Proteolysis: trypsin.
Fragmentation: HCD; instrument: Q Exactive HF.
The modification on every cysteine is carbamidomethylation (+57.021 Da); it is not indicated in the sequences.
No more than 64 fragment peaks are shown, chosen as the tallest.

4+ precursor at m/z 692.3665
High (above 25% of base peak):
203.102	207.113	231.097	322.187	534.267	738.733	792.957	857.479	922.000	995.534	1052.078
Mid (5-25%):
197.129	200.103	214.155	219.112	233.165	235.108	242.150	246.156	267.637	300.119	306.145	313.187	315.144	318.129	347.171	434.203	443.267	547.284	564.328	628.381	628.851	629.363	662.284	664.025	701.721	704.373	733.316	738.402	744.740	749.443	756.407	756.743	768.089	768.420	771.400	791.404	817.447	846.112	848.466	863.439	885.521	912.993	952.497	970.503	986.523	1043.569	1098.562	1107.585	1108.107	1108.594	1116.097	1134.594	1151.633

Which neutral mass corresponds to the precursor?
That works out to 2765.437 Da: (m/z − 1.00728) × 4.

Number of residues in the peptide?
It contains 24 residues.

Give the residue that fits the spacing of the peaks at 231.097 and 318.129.
The observed gap, 87.032, agrees with the residue mass of serine (S), 87.032.

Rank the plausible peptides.
1. TESFAQLFEESLKT(fo)IETRPGSIVR	very likely

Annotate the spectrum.
y17++ at 995.534, y16++ at 922.000, a2 at 203.102, y18++ at 1052.078, b2 at 231.097, y15++ at 857.479, y14++ at 792.957, SF-CO internal at 207.113, SF internal at 235.108, y8++ at 443.267, y20+++ M+1 at 768.420, AQ internal at 200.103, y17+++ at 664.025, y18+++ at 701.721, y11++ at 628.851, y19++ at 1116.097, y10++ at 564.328, y20+++ at 768.089, y20++ at 1151.633, y13++ at 749.443, b3-H2O at 300.119, b3 at 318.129, y22+++ at 846.112, SFA internal at 306.145, y6 at 628.381, y19-NH3++ at 1107.585, AQL internal at 313.187, y16-H2O++ at 912.993, QL internal at 242.150, SFAQ internal at 434.203, y17-H2O++ at 986.523, y15-H2O++ at 848.466, FAQ internal at 347.171, y18-NH3++ at 1043.569, y8 at 885.521, QL-CO internal at 214.155, FA internal at 219.112

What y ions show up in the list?
y6, y8, y10, y11, y13, y14, y15, y16, y17, y18, y19, y20 and y22.